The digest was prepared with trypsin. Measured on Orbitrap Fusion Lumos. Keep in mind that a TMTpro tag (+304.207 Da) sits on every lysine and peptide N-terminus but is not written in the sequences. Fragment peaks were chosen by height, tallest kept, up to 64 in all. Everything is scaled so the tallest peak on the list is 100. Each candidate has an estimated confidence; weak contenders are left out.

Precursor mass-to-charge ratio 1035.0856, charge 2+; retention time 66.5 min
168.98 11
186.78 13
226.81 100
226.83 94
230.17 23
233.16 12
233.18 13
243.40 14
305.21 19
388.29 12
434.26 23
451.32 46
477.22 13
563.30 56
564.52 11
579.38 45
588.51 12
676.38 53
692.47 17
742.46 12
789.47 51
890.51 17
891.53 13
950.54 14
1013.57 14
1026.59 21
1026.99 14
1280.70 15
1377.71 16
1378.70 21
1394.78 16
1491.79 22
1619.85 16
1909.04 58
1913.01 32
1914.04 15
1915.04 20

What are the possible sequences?
EELLTTQEELQK [0.99]

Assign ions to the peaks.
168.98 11 unassigned
186.78 13 unassigned
226.81 100 unassigned
226.83 94 unassigned
230.17 23 unassigned
233.16 12 unassigned
233.18 13 unassigned
243.40 14 unassigned
305.21 19 whole tag
388.29 12 unassigned
434.26 23 b1
451.32 46 y1
477.22 13 unassigned
563.30 56 b2
564.52 11 unassigned
579.38 45 y2
588.51 12 unassigned
676.38 53 b3
692.47 17 y3
742.46 12 unassigned
789.47 51 b4
890.51 17 b5
891.53 13 unassigned
950.54 14 y5
1013.57 14 unassigned
1026.59 21 prec-17^2
1026.99 14 unassigned
1280.70 15 y8
1377.71 16 b9
1378.70 21 unassigned
1394.78 16 unassigned
1491.79 22 unassigned
1619.85 16 unassigned
1909.04 58 unassigned
1913.01 32 unassigned
1914.04 15 unassigned
1915.04 20 unassigned

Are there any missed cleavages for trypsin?
Count: 0.

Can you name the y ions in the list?
y1, y2, y3, y5 and y8.